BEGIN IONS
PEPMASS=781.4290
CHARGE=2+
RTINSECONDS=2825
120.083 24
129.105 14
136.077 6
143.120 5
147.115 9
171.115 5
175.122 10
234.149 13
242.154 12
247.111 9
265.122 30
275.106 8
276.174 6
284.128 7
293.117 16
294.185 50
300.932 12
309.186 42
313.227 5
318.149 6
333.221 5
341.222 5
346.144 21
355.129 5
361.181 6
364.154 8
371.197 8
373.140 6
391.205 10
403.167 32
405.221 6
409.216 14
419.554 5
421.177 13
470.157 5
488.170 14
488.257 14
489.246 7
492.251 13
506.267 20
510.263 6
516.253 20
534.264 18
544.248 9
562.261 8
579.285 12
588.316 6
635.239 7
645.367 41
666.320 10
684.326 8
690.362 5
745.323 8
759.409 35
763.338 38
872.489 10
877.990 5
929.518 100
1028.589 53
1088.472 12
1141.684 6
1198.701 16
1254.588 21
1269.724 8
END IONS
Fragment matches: 147.115 is y1 +K; 234.149 is y2 +S; 333.221 is y3 +V; 645.367 is y6 +PNT; 759.409 is y7 +N; 872.489 is y8 +I; 929.518 is y9 +G; 1028.589 is y10 +V; 1141.684 is y11 +L; 1198.701 is y12 +G; 1269.724 is y13 +A; 293.117 is b2 +EY; 364.154 is b3 +A; 421.177 is b4 +G; 534.264 is b5 +L; 690.362 is b7 +VG; 129.105 is y1-18; 371.197 is y7-18^2; 275.106 is b2-18; 346.144 is b3-18; 403.167 is b4-18; 516.253 is b5-18; 265.122 is a2; 506.267 is a5; 143.120 is GL-28 internal; 171.115 is GL internal; 242.154 is AGL internal; 341.222 is AGLV internal; 405.221 is YAGL internal; 136.077 is imm Y
ID: EYAGLVGINPNTVSK (99%)
Modified residues: none | Precursor error: +18.3 ppm | Share of listed intensity explained: 57% | Bond coverage: 11 of 14 | Species: Brochothrix thermosphacta | Order taken from the database: E1-Y2, P10-T12

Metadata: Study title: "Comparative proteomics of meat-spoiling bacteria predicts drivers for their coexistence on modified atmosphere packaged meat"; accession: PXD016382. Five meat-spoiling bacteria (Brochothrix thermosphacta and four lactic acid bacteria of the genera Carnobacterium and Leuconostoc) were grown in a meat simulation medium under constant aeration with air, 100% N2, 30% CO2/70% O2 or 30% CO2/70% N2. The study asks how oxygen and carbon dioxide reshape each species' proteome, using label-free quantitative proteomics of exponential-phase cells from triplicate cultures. Conditions of this sample: material: bacterial cells; medium: meat simulation medium; time: exponential growth phase. The peptides result from digestion with trypsin. Acquisition details: instrument Q Exactive HF-X, fragmentation HCD.